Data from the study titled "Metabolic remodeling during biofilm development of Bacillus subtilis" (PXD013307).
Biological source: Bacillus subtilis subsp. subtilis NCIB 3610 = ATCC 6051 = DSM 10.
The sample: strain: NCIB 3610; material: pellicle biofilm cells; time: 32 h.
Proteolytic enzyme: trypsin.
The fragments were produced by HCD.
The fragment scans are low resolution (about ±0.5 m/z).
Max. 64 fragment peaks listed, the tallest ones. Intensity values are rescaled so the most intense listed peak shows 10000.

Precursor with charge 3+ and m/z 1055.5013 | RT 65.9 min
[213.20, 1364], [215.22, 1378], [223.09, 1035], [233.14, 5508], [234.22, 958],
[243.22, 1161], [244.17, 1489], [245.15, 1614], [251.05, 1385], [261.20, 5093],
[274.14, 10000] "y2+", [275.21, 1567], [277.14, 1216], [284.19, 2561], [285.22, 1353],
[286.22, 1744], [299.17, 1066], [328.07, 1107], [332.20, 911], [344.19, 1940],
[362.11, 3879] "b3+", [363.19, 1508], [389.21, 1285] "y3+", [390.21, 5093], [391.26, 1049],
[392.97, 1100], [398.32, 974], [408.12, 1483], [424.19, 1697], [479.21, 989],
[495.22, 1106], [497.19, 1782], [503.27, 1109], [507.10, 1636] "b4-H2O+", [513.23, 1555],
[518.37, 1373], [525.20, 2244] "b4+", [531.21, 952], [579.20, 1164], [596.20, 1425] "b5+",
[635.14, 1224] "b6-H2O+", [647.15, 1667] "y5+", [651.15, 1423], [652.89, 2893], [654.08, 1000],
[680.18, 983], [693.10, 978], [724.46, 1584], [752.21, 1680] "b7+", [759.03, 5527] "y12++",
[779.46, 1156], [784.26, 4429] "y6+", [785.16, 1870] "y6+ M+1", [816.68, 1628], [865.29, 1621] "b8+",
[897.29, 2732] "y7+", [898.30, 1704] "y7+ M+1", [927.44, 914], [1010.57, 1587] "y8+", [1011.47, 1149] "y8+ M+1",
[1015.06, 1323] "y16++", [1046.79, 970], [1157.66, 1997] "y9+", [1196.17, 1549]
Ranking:
1. TPYYAGVIDGVSYFDPDFFLLHEEDVR	0.99
Modifications: none; Theoretical neutral mass: 3163.4815 Da; Error: +0.2 ppm; Intensity explained: 40%; Cleavages seen: 14 of 26; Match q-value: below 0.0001; Protein match: Polyketide synthase PksJ (pksJ, P40806); Taxon: Bacillus subtilis; Observed mass: 3163.482 Da